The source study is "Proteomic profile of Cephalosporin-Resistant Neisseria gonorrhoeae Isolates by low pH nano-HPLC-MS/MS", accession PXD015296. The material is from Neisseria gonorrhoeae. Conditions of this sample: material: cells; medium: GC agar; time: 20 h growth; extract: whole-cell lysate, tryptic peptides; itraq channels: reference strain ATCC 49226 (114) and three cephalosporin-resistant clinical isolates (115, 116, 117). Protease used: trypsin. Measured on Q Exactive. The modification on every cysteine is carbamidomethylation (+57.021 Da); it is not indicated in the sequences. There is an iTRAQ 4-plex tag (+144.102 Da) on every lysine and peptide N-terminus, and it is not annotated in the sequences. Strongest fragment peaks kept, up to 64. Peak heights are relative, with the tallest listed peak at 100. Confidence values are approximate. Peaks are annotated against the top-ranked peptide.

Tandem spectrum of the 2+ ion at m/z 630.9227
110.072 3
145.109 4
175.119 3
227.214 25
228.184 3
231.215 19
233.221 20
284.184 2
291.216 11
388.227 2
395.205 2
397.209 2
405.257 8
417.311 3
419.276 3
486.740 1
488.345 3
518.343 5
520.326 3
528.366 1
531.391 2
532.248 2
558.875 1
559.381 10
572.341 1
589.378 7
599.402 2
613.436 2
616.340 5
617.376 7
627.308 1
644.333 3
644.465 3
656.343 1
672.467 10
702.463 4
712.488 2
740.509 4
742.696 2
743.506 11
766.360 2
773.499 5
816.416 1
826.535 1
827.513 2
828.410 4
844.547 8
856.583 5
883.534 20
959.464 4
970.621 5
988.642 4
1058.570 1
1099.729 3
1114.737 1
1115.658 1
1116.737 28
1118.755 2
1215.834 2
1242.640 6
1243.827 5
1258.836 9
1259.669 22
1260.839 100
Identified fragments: y1 291.216; y2 405.257; y3 518.343; y4 589.378; y5 702.463; y6 773.499; y7 844.547; b1 417.311; b2 488.345; b3 559.381; b4 672.467; b5 743.506; b6 856.583; b7 970.621; y2-NH3 388.227; y7-NH3 827.513; a3 531.391; prec 1260.839; tag ion 145.109
Shortlist:
#1 KAALALNK, 99%
Formula: C49[13C]9H105N14[15N]3O13 | Monoisotopic mass: 1259.8291 Da | Share of listed intensity explained: 46% | Precursor neutral mass: 1259.831 Da